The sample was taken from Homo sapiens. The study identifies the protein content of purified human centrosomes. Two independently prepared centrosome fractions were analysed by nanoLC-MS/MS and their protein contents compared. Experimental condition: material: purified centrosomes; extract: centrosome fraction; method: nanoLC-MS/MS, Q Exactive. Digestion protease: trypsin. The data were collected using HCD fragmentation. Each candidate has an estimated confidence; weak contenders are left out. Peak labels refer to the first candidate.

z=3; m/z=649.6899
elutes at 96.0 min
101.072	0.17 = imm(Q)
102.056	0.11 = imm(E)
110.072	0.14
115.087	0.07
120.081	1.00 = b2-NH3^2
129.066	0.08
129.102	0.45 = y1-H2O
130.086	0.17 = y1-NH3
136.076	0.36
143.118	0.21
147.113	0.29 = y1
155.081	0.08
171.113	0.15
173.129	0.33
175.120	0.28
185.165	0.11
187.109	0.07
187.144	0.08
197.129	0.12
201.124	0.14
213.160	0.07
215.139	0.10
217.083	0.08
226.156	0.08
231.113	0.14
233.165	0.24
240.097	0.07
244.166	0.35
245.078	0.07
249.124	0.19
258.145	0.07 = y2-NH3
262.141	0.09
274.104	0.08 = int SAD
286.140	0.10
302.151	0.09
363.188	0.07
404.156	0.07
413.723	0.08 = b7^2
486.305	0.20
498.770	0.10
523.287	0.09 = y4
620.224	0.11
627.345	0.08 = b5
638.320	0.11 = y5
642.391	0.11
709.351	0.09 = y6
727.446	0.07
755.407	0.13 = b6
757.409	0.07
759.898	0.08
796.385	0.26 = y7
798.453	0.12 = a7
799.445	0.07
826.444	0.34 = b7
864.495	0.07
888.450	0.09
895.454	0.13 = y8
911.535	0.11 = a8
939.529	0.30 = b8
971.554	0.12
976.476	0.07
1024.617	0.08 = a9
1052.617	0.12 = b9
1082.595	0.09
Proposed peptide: VRELEQALLVSADTFQK
Posterior probability: 99%
Could also be: none
Modifications: none
Mass error: +0.3 ppm
Intensity explained: 45%
Cleavages seen: 10 of 16
Source protein: A-kinase anchor protein 9 (AKAP9, Q99996)
Position in protein: 2153-2169
Organism: Homo sapiens
Residues whose order the peaks leave open: V1-E5, T14-Q16